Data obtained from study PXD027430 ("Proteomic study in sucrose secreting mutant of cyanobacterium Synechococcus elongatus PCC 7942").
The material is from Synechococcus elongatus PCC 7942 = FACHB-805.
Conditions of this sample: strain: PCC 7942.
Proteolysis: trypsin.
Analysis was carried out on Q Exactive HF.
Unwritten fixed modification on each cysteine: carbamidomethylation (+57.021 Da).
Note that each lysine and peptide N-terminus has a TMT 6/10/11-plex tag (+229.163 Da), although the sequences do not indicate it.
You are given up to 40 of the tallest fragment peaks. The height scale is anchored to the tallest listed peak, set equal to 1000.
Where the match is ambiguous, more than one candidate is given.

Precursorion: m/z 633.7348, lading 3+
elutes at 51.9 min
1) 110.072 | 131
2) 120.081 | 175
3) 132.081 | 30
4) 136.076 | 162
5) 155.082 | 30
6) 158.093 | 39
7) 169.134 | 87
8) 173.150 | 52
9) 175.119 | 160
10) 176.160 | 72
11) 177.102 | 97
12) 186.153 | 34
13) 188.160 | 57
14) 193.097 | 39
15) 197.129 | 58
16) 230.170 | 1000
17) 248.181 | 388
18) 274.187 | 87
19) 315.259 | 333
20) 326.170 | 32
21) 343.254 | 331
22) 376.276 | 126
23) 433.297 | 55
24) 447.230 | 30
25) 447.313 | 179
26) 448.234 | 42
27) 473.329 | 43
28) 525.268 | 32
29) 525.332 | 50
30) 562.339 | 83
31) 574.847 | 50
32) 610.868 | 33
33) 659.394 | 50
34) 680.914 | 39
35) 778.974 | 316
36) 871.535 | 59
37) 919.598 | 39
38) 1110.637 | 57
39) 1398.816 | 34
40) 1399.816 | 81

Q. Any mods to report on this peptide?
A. None.

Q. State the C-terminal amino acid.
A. Lysine (K)

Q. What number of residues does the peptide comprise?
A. Number of residues: 11.

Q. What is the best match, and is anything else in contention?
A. IPVEQAIKDAK
Confidence: confident, 99%

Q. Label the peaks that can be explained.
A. tag ion = 230.170, a1 = 315.259, int(PVE) = 326.170, b1 = 343.254, y1 = 376.276, y2 = 447.313, int(PVEQA) = 525.268, y3 = 562.339, y8++ = 680.914, y10++ = 778.974, y4 = 919.598